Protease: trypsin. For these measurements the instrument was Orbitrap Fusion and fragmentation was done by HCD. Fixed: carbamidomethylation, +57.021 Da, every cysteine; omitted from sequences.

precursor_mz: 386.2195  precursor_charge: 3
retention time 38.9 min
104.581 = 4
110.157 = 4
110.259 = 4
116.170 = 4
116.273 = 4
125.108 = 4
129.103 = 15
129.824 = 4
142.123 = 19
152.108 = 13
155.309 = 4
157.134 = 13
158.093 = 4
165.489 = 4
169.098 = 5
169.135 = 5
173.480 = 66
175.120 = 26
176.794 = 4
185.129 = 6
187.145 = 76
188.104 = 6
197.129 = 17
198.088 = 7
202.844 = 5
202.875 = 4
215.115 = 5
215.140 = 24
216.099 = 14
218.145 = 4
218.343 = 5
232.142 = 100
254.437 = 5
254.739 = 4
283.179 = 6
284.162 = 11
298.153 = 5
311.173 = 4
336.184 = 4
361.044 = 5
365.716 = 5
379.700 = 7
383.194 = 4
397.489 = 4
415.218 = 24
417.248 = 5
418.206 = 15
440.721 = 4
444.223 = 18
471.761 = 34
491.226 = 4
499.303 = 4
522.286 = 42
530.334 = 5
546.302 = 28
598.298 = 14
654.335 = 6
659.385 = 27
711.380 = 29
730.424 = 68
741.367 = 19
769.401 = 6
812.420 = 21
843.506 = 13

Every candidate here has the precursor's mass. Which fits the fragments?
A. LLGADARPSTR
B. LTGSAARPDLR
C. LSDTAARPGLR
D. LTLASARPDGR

Answer: D
Matched b and y ions by option: 2 for A, 4 for B, 3 for C and 9 for D.

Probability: 99%
Explained peaks: 157.134: internal LA-28, 158.093: y1-17, 175.120: y1, 185.129: internal LA, 187.145: a2, 197.129: b2-18, 215.115: y2-17, 215.140: b2, 232.142: y2, 336.184: y6(2+), 379.700: y7(2+), 415.218: y8(2+), 444.223: y4, 471.761: y9(2+), 522.286: y10(2+), 654.335: y6-17, 741.367: y7-17
Another precursor seems to contribute: VNTIAIKNER (3+), giving 418.206: y3, 546.302: y4, 659.385: y5, 730.424: y6, 843.506: y7